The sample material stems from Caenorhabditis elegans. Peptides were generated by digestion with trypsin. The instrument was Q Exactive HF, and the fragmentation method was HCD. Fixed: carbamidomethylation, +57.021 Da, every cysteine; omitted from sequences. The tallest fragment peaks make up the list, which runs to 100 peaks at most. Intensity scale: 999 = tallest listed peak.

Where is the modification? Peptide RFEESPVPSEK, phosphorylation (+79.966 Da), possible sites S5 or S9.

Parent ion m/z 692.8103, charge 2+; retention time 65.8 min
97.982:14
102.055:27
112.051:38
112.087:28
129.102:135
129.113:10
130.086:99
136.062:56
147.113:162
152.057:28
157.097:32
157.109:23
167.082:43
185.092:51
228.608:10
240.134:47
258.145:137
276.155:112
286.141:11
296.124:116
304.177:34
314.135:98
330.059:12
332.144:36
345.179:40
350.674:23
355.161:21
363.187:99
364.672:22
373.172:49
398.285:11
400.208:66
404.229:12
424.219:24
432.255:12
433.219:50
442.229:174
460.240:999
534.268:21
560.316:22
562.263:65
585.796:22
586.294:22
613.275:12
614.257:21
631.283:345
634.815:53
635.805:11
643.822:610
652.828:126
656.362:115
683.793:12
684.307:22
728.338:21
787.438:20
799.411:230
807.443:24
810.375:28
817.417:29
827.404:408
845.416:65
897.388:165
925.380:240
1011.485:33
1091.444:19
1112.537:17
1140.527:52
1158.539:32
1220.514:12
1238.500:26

The modification is placed on S5, which gives RFEES[+79.9663]PVPSEK. Ion evidence (y4 at 460.240, y6 at 656.362 and b7 at 925.380) fits S5, not S9.

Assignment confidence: almost certain
Peak labels:
mz,ion
102.055,E immonium
112.087,R-NH3 immonium
129.102,y1-H2O
129.113,a1
130.086,y1-NH3
147.113,y1
157.097,int PS-CO
167.082,int PS-H2O
185.092,int PS
258.145,y2-H2O
276.155,y2
296.124,int PSE-H2O
304.177,b2
314.135,int PSE
345.179,y3-H2O
363.187,y3
364.672,b6-H3PO4^2+
433.219,b3
442.229,y4-H2O
460.240,y4
534.268,a4
562.263,b4
631.283,b5-H3PO4
643.822,precursor-H3PO4^2+
656.362,y6
728.338,b6-H3PO4
827.404,b7-H3PO4
897.388,a7
925.380,b7
1011.485,b9-H3PO4
1140.527,b10-H3PO4
1238.500,b10